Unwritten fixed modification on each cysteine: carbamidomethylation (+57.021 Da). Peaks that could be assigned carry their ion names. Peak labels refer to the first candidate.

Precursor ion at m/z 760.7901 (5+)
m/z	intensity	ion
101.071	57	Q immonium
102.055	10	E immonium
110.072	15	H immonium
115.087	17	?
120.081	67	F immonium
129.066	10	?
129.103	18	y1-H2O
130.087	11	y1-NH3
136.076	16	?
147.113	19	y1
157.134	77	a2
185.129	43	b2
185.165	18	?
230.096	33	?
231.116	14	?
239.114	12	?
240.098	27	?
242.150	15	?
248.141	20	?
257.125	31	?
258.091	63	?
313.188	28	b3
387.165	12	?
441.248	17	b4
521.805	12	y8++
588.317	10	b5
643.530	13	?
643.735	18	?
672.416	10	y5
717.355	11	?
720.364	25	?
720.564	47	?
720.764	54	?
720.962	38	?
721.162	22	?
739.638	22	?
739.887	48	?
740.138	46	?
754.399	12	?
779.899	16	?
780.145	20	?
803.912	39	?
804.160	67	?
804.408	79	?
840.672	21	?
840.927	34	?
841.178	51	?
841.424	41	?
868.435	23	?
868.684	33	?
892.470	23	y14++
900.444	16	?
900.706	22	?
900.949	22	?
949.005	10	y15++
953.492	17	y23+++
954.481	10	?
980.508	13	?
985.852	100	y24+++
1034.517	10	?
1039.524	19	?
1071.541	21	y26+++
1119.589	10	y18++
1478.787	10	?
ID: ALQQFPCPPSHWLFGHIQELQQDQELQRIQK
How sure: strong
Alternative assignments: nothing close
Modified residues: only the fixed ones | Chemical formula: C171H259N49O48S | Theoretical neutral mass: 3798.9053 Da | Mass error: +2.3 ppm | Backbone bonds with an ion: 12 of 30 | Order not fixed by the main ion series: A1-L2, P6-C7, P9-L13, F14-H16, Q18-D23, Q24-L26, Q27-Q30

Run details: The origin of the sample is Homo sapiens. Recorded for this sample: method: Q Exactive, LC-MS/MS. The digestion used trypsin. Spectra were acquired by HCD fragmentation.